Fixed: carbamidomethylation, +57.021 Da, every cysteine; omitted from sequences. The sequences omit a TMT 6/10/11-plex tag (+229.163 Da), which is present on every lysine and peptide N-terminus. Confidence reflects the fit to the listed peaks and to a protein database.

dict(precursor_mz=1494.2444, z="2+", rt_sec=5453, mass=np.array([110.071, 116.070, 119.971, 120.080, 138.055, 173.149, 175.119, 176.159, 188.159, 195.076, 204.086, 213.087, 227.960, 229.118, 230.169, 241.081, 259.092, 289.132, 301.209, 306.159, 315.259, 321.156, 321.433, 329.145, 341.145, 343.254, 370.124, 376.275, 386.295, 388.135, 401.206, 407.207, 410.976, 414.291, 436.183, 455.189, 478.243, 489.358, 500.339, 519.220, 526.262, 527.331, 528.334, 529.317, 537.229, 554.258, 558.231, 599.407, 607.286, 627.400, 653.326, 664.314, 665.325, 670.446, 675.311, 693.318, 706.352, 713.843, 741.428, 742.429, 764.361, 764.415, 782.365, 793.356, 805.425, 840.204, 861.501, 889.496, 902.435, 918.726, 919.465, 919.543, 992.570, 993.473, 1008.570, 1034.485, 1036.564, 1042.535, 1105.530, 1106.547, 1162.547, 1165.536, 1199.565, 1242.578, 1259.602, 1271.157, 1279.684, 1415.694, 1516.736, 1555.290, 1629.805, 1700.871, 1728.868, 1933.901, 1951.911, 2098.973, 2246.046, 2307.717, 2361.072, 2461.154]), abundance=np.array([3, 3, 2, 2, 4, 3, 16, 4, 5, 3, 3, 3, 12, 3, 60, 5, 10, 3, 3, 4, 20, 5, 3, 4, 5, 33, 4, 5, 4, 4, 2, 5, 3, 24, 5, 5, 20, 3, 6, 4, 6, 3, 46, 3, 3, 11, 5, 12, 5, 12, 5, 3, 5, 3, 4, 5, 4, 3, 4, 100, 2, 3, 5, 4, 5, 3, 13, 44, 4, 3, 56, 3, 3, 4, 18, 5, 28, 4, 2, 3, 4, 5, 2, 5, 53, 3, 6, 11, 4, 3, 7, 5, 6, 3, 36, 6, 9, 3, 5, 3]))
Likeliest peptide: LANVDFFPN[Ammonia-loss]GPSTGVPGADNVVEATMR
Assignment confidence: likely
Peaks accounted for: 120.080 (imm(F)), 175.119 (y1), 195.076 (int PN[Ammonia-loss]), 229.118 (int VE), 230.169 (tag ion), 289.132 (y2-NH3), 306.159 (y2), 315.259 (a1), 329.145 (int NVD), 341.145 (int PGAD), 343.254 (b1), 386.295 (a2), 407.207 (y3), 414.291 (b2), 436.183 (int PN[Ammonia-loss]GPS), 455.189 (int PGADN), 478.243 (y4), 500.339 (a3), 528.334 (b3), 537.229 (int PN[Ammonia-loss]GPST), 554.258 (int PGADNV), 599.407 (a4), 607.286 (y5), 627.400 (b4), 706.352 (y6), 742.429 (b5), 805.425 (y7), 861.501 (a6), 889.496 (b6), 902.435 (y8-NH3), 919.465 (y8), 1008.570 (a7), 1034.485 (y9), 1036.564 (b7), 1105.530 (y10), 1162.547 (y11), 1242.578 (y12-NH3), 1259.602 (y12), 1415.694 (y14), 1516.736 (y15), 1629.805 (b14), 1700.871 (a15), 1728.868 (b15), 1933.901 (y20-H2O), 1951.911 (y20), 2098.973 (y21), 2246.046 (y22), 2361.072 (y23)

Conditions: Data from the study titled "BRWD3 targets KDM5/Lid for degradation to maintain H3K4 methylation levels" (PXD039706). The biological material was derived from Drosophila melanogaster. Sample details: material: embryos; time: 18-24 h after egg laying; extract: anti-HA immunoprecipitation; mixed conditions: BRWD3-HA IP and Oregon-R control IP, 3 replicates each. Proteolysis was carried out with trypsin. MS2 spectra: HCD, acquired on Orbitrap Fusion.